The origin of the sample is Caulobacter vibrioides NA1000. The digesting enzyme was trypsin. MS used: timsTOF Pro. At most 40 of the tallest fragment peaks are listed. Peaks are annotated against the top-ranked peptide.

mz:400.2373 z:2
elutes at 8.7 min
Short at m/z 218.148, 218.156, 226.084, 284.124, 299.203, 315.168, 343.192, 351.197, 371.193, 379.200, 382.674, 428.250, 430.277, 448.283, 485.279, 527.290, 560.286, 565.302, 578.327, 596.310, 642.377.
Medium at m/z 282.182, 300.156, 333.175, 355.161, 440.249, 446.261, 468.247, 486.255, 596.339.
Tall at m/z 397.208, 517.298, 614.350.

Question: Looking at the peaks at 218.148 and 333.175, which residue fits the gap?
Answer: Observed 115.027, residue mass 115.027, matched to aspartate (D).

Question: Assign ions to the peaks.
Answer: y2 218.148; internal PAI 282.182; internal AID 300.156; y3-H2O 315.168; y3 333.175; internal AIDA 371.193; internal PAID 397.208; y4-H2O 428.250; y4 446.261; internal PAIDA 468.247; y5 517.298; b6-NH3 565.302; y6-H2O 596.339; y6 614.350

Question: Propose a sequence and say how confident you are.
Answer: GKPAIDAK
Conf.: 99%

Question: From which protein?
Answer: Uncharacterized protein (CCNA_00398, A0A0H3C6R0), residues 34 to 41.

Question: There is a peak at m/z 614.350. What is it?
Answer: That's y6 at m/z 614.350, in other words the last 6 residues (PAIDAK), charge 1+.

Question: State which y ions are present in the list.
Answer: y2, y3, y4, y5 and y6.